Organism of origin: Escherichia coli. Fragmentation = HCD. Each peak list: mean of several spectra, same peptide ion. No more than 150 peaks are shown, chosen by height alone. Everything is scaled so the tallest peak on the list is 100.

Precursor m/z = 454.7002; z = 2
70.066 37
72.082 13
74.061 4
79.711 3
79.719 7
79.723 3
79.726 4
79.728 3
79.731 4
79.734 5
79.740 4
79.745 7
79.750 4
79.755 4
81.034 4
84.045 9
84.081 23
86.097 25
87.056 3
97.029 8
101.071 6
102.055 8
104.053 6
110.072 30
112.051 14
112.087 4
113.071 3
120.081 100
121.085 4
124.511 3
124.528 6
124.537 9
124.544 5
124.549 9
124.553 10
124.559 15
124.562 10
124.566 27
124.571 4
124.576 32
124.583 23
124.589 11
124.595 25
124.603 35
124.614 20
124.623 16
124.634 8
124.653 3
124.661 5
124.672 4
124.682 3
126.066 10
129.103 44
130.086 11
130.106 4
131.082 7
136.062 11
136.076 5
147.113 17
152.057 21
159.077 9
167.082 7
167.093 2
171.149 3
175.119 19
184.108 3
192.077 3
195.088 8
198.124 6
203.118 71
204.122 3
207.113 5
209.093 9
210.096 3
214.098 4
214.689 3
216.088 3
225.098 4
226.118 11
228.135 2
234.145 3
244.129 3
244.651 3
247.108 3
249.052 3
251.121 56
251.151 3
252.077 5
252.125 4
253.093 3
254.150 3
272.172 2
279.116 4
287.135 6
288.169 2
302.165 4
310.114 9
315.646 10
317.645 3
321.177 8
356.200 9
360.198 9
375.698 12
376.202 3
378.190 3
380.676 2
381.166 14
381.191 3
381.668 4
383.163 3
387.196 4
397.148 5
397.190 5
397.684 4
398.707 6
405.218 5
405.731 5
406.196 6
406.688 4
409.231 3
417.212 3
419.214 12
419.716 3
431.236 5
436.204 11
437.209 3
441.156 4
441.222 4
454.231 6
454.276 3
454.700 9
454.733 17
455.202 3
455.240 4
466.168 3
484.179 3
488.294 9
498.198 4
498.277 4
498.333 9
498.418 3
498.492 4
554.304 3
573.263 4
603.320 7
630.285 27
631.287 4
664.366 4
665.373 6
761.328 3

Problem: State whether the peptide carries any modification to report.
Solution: No, none to report.

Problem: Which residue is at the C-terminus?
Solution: Residue: lysine (K).

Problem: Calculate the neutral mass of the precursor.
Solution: 907.386 Da, i.e. (m/z − 1.00728) × 2.

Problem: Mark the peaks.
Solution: 147.113 = y1 +K | 234.145 = y2 +S | 321.177 = y3 +S | 436.204 = y4 +D | 573.263 = y5 +H | 287.135 = y5²⁺ | 630.285 = y6 +G | 315.646 = y6²⁺ | 761.328 = y7 +M | 381.166 = y7²⁺ | 279.116 = b2 +FM | 129.103 = y1-H2O | 130.086 = y1-NH3 | 251.121 = a2 | 454.700 = parent²⁺ | 310.114 = internal-GHD | 397.148 = internal-GHDS | 441.156 = internal-MGHD | 84.081 = immonium K-NH3 | 104.053 = immonium M | 110.072 = immonium H | 120.081 = immonium F | 121.085 = immonium F iso1 | 130.106 = y1-H2O iso1 | 252.125 = a2 iso1 | 381.668 = y7²⁺ iso1 | 437.209 = y4 iso1 | 455.202 = parent²⁺ iso1 | 631.287 = y6 iso1

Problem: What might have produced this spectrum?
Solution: FMGHDSSK
P(correct): 99%
Other contenders: nothing close